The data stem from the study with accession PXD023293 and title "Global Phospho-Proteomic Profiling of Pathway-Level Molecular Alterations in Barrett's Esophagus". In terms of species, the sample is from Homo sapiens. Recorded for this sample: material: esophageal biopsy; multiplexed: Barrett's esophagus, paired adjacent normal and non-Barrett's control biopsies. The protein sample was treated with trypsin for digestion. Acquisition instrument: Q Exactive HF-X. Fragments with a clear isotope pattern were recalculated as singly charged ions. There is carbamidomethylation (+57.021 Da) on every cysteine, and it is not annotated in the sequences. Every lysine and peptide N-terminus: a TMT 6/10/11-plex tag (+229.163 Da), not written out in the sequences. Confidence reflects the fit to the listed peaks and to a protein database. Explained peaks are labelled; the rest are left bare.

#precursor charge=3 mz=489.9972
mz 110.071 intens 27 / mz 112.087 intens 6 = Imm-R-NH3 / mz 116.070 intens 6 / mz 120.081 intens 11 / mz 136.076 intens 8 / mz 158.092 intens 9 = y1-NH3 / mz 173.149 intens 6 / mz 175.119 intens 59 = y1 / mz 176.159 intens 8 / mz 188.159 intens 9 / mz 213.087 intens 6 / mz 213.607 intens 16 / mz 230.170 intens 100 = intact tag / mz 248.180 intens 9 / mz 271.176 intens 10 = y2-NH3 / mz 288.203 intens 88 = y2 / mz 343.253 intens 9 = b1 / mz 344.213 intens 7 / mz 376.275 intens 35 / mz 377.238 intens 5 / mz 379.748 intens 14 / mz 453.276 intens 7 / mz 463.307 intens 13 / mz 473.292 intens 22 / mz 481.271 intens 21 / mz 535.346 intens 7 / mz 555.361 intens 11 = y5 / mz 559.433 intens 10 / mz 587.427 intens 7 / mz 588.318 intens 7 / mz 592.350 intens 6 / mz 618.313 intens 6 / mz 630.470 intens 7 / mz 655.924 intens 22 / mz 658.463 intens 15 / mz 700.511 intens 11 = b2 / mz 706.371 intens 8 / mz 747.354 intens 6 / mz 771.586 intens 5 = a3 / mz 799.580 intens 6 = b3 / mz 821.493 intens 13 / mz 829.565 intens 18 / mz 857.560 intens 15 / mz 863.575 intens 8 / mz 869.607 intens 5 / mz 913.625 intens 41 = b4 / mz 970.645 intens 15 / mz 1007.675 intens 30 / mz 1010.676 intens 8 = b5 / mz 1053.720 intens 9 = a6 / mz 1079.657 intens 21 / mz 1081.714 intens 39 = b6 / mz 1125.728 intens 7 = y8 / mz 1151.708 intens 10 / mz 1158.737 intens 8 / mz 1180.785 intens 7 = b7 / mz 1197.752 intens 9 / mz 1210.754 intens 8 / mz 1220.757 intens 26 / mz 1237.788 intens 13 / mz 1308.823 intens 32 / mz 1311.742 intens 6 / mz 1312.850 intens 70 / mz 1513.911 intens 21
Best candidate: IKVNPAVIR (confidence 99%)
Mass error: -0.3 ppm
Intensity explained: 39%
Bonds covered: 8 of 8
Source protein: Sciellin (SCEL, O95171)
Measured neutral mass: 1466.970 Da